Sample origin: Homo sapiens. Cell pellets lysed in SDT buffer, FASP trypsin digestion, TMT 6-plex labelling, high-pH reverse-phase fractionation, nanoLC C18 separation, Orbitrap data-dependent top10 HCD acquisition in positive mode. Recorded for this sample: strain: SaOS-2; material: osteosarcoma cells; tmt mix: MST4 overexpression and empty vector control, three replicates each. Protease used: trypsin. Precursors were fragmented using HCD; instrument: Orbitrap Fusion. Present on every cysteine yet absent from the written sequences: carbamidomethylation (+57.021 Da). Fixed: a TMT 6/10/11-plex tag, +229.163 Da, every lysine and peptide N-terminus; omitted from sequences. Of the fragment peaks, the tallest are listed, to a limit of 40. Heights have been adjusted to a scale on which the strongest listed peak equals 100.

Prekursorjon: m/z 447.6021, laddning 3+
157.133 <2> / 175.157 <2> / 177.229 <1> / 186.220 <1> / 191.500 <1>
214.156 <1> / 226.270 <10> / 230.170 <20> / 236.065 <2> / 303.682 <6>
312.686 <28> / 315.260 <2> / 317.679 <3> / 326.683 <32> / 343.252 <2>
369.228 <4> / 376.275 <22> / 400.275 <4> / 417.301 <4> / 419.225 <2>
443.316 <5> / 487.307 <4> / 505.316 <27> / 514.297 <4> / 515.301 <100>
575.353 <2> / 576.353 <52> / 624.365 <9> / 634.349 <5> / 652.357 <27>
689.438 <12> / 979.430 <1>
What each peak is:
  376.275 y1 +K
  505.316 y2 +E
  576.353 y3 +A
  689.438 y4 +L
  343.252 b1 +L
  400.275 b2 +G
  515.301 b3 +D
  652.357 b4 +H
  326.683 b4 2+
  634.349 b4-H2O
  317.679 b4-H2O 2+
  315.260 a1
  487.307 a3
  624.365 a4
  230.170 cleaved tag
Leading candidate: LGDHLAEK
Confidence in the match: very strong, 99%
Elemental formula: C54[13C]8H103N13[15N]2O17
Precursor error: -1.5 ppm
Bonds covered: 7 of 7
Source protein: Protein virilizer homolog (VIRMA, Q69YN4)
Neutral mass: 1339.784 Da
Residues the ladder does not order: none